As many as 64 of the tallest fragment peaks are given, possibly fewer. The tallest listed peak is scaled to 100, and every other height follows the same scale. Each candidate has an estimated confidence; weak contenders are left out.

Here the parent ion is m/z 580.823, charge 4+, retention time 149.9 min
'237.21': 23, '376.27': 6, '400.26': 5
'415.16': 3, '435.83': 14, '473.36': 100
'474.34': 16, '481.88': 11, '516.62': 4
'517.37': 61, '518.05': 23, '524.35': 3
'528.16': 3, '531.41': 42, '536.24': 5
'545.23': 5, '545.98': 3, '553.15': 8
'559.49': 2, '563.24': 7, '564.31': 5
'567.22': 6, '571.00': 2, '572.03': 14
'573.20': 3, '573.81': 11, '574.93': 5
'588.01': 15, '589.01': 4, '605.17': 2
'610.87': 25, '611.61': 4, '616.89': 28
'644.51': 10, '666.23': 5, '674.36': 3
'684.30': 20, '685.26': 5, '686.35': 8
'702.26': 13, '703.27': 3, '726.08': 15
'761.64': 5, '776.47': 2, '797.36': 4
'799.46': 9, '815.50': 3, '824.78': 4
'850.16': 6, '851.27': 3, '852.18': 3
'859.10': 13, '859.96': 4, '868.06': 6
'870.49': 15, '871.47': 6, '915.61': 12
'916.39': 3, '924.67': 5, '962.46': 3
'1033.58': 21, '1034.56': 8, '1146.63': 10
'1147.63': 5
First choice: [TMT6plex]-LDDLLAYLPSDDSSLPK[TMT6plex]
Estimated confidence: 0.99
Modifications: a TMT 6/10/11-plex tag on the N-terminus and a TMT 6/10/11-plex tag on K17 | Chemical formula: C99[13C]8H172N20[15N]2O34 | Share of listed intensity explained: 56% | Cleavages seen: 8 of 16 | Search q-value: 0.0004 | Taxon: Homo sapiens | Precursor neutral mass: 2319.263 Da | Order not fixed by the main ion series: L1-L4, P9-S14
Annotation: 376.27 -> y1 | 473.36 -> y2 | 237.21 -> y2^2 | 588.01 -> y9^2 | 644.51 -> y10^2 | 726.08 -> y11^2 | 761.64 -> y12^2 | 686.35 -> b4 | 799.46 -> b5 | 870.49 -> b6 | 435.83 -> b6^2 | 1033.58 -> b7 | 517.37 -> b7^2 | 1146.63 -> b8 | 573.81 -> b8^2 | 868.06 -> b14^2 | 859.10 -> b14-18^2 | 915.61 -> b15-18^2 | 545.23 -> a3 | 474.34 -> y2 isotope | 871.47 -> b6 isotope | 1034.56 -> b7 isotope | 1147.63 -> b8 isotope

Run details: The sample comes from Homo sapiens. Recorded for this sample: fraction: 17. Digested with trypsin. Instrument: Orbitrap Fusion Lumos (fragmentation by CID). Fragment m/z values are accurate only to about 0.5.